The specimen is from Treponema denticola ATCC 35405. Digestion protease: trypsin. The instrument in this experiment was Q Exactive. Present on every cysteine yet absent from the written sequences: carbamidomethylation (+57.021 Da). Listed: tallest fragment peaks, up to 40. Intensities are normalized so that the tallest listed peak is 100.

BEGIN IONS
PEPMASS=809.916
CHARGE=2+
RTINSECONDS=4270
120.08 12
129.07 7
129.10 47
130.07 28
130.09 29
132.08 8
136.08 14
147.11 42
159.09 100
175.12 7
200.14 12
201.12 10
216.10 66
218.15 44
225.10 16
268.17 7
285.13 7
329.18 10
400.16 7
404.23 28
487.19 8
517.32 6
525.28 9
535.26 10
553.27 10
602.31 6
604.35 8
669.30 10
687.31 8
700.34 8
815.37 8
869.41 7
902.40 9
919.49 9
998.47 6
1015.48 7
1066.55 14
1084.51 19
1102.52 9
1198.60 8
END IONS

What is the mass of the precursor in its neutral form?
1617.817 Da, from (m/z − 1.00728) × 2.

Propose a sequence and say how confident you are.
1) TNLSHFDSLSLWAK | 0.99

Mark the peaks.
mz,ion
120.08,imm F
129.10,y1-H2O
130.09,y1-NH3
147.11,y1
159.09,imm W
200.14,y2-H2O
201.12,y2-NH3
216.10,b2
218.15,y2
225.10,int SH
285.13,int HF
329.18,b3
400.16,int HFD
404.23,y3
487.19,int SHFD
517.32,y4
525.28,a5
535.26,b5-H2O
553.27,b5
602.31,y10++
604.35,y5
700.34,b6
815.37,b7
902.40,b8
919.49,y8
998.47,b9-NH3
1015.48,b9
1066.55,y9
1084.51,b10-H2O
1102.52,b10